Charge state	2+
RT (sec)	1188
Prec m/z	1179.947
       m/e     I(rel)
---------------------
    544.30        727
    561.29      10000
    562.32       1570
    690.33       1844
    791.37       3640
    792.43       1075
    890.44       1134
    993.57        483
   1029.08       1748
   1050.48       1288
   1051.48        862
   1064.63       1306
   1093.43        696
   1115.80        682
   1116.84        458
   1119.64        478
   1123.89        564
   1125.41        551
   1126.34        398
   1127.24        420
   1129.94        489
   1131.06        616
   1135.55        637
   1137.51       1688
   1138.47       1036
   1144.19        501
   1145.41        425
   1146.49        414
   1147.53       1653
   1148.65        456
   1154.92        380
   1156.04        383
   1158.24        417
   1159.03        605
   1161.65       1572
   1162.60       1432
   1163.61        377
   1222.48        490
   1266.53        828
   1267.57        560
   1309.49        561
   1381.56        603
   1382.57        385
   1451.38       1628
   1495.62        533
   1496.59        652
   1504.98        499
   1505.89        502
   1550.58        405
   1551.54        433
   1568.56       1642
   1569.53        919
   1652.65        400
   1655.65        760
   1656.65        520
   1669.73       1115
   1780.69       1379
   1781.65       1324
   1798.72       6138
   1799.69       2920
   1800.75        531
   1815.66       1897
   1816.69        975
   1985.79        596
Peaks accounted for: 561.29: y4 | 690.33: y5 +E | 791.37: y6 +T | 890.44: y7 +V | 1050.48: y8 +C[+57.0215] | 1137.51: y9 +S | 1266.53: y10 +E | 1381.56: y11 +D | 1495.62: y12 +N | 1655.65: y13 +C[+57.0215] | 1815.66: y14 +C[+57.0215] | 1985.79: y16 +GI | 993.57: y16 2+ | 1029.08: y17 2+ +A | 1064.63: y18 2+ +A | 1093.43: b10 | 1222.48: b11 +E | 1309.49: b12 +S | 1568.56: b14 +C[+57.0215]V | 1669.73: b15 +T | 1798.72: b16 +E | 1451.38: b13-H2O | 1550.58: b14-H2O | 1551.54: b14-NH3 | 1652.65: b15-NH3 | 1780.69: b16-H2O | 562.32: y4 isotope | 792.43: y6 isotope | 1051.48: y8 isotope | 1138.47: y9 isotope | 1267.57: y10 isotope | 1382.57: y11 isotope | 1569.53: b14 isotope | 1656.65: y13 isotope | 1799.69: b16 isotope | 1816.69: y14 isotope
Top candidate: C[+57.0215]AAAGIC[+57.0215]C[+57.0215]NDESC[+57.0215]VTEPEC[+57.0215]R
Conf.: high
Other candidates: nothing close
Matched intensity: 75% | Cleavages seen: 14 of 19 | From protein: Neurophysin 2 (AVP, P01182) | Location: 64-83 | Neutral mass: 2357.879 Da

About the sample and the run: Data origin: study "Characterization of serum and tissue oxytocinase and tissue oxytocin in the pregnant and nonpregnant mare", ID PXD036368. The sample is from Equus caballus. The protein sample was treated with trypsin for digestion. The instrument in this experiment was Orbitrap Fusion. Fragment m/z values are accurate only to about 0.5.